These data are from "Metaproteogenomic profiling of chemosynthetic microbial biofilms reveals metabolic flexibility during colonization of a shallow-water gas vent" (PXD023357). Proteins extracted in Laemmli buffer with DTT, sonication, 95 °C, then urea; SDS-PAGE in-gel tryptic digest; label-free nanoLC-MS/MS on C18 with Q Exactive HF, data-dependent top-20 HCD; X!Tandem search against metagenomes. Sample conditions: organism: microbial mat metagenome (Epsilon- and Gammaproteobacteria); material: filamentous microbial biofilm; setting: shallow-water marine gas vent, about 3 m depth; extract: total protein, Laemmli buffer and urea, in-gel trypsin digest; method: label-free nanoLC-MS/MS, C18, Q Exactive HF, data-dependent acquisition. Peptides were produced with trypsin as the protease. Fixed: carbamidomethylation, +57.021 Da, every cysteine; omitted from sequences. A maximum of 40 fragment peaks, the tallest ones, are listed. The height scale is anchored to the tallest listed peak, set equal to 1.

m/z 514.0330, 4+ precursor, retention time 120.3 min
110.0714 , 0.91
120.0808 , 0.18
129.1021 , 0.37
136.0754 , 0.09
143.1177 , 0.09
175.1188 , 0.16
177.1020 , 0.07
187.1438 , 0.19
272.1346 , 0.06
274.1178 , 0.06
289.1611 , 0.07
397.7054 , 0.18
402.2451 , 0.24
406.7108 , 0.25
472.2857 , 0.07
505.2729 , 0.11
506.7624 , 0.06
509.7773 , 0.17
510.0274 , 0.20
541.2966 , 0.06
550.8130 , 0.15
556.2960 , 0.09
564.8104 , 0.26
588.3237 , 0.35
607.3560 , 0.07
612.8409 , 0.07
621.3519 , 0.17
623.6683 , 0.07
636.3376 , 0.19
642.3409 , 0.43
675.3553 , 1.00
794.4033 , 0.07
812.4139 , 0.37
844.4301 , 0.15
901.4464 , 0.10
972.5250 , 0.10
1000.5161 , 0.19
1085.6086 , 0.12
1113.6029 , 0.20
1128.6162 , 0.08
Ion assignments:
mz,ion
175.1188,y1
289.1611,y2
402.2451,y3
588.3237,y4
675.3553,y5
812.4139,y6
406.7108,y6(2+)
541.2966,y9(2+)
642.3409,y17(3+)
972.5250,b9
1128.6162,b11
564.8104,b11(2+)
621.3519,b12(2+)
272.1346,y2-NH3
794.4033,y6-H2O
397.7054,y6-H2O(2+)
506.7624,b10-NH3(2+)
556.2960,b11-NH3(2+)
612.8409,b12-NH3(2+)
509.7773,precursor-NH3(4+)
274.1178,internal SW
110.0714,imm(H)
120.0808,imm(F)
510.0274,precursor-NH3(4+) M+1
Rank 1: KGFTLRPGDGVIHSWLNR (near certain)
Modifications: none
Chemical formula: C93H145N29O24
Mass error: +0.6 ppm
Measured neutral mass: 2052.103 Da
Stretches of unproven order: G2-D9, G10-V11